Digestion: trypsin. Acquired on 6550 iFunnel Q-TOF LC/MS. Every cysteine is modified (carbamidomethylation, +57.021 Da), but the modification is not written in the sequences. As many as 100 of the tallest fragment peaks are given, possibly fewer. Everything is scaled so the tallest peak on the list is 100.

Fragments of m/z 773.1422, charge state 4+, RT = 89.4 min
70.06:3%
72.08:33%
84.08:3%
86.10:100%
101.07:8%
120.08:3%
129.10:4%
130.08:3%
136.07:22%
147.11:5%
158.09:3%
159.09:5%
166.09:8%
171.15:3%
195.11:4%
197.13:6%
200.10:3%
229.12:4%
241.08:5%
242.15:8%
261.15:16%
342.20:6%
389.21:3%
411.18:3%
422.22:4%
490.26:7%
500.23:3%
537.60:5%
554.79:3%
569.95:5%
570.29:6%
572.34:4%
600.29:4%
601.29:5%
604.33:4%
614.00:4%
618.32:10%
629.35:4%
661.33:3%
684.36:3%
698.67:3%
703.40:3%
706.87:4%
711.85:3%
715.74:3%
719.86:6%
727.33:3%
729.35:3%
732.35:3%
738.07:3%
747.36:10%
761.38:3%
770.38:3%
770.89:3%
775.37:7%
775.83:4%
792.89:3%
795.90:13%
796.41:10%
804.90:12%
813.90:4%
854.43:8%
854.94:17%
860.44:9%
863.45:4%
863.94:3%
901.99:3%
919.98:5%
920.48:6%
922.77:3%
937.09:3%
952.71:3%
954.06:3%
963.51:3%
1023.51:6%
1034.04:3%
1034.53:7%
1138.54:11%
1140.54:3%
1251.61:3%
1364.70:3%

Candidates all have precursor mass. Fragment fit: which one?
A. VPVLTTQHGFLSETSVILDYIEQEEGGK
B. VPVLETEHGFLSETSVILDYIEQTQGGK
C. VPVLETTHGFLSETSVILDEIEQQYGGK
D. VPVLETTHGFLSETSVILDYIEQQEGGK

B, i.e. VPVLETEHGFLSETSVILDYIEQTQGGK. Matched ions (b and y): 3 for A, 19 for B, 3 for C and 4 for D.

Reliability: secure
Interpreted peaks: Imm-P at 70.06; Imm-V at 72.08; Imm-K-NH3 at 84.08; Imm-L/I at 86.10; Imm-F at 120.08; y1-NH3 at 130.08; Imm-Y at 136.07; y1 at 147.11; y4++ at 195.11; b2 at 197.13; int. LD at 229.12; y3 at 261.15; int. VLE at 342.20; y4 at 389.21; y8-NH3++ at 422.22; y5 at 490.26; y6-NH3 at 601.29; y6 at 618.32; b13++ at 719.86; y7-H2O at 729.35; y7 at 747.36; b14-H2O++ at 761.38; b14++ at 770.38; b14++ iso1 at 770.89; b15-H2O++ at 804.90; b15++ at 813.90; b16-H2O++ at 854.43; y8 at 860.44; b16++ at 863.45; b17++ at 919.98; b17++ iso1 at 920.48; y9 at 1023.51; b19++ at 1034.04; y10 at 1138.54; y11 at 1251.61; y12 at 1364.70